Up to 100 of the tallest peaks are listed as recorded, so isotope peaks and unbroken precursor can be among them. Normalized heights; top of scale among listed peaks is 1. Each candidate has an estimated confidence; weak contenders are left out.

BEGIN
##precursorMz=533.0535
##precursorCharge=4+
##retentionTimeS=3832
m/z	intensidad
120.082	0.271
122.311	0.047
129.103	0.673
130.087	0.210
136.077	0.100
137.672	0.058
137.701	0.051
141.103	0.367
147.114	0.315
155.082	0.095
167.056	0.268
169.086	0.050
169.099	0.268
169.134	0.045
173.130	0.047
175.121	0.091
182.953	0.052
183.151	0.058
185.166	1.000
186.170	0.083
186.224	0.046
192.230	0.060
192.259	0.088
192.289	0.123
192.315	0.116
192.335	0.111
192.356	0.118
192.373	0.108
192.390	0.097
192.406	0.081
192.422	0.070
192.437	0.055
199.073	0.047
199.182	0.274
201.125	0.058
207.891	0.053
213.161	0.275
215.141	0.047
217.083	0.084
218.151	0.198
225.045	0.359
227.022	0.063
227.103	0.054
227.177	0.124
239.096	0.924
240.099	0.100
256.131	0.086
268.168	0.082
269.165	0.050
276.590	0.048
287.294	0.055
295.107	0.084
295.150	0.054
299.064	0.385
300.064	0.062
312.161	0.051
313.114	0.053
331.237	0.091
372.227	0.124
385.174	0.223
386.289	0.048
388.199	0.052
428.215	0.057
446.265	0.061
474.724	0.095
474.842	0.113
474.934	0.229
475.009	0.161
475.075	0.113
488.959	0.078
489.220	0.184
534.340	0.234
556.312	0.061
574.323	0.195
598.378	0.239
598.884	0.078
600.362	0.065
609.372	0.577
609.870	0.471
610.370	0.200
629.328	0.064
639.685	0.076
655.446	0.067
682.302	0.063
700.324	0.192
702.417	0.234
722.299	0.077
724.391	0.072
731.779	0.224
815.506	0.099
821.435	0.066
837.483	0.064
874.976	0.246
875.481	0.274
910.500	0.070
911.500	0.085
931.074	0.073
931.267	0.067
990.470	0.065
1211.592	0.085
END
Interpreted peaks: y1-H2O at 129.103 | y1-NH3 at 130.087 | y1 at 147.114 | a2 at 185.166 | a2 isotope at 186.170 | y2-NH3 at 201.125 | b2 at 213.161 | y2 at 218.151 | int(PAS) at 256.131 | int(PGL) at 268.168 | y3 at 331.237 | int(QDLA) at 428.215 | y4 at 446.265 | y5-H2O at 556.312 | y5 at 574.323 | y11²⁺ at 598.378 | y11²⁺ isotope at 598.884 | y18³⁺ at 639.685 | y6 at 702.417 | y7 at 815.506 | y16²⁺ at 874.976 | y16²⁺ isotope at 875.481 | y17²⁺ at 910.500
Peptide: VLPASELSDPGLLLKQDLAK with a sodium ion in place of a proton (+21.982 Da); the site is not settled (90%)
Protein's organism: Homo sapiens

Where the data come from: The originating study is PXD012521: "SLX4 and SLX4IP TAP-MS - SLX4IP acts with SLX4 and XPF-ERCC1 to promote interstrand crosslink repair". Origin (species): Homo sapiens. Experimental condition: strain: HEK293T; material: cells; genotype: stable expression of C-terminal SFB-tagged SLX4IP; treatment: mitomycin C; dose: 100 ng/ml; time: 24 h; extract: tandem affinity purification (streptavidin and S-protein beads). Cleaved with trypsin. Recorded with HCD fragmentation (instrument: Q Exactive).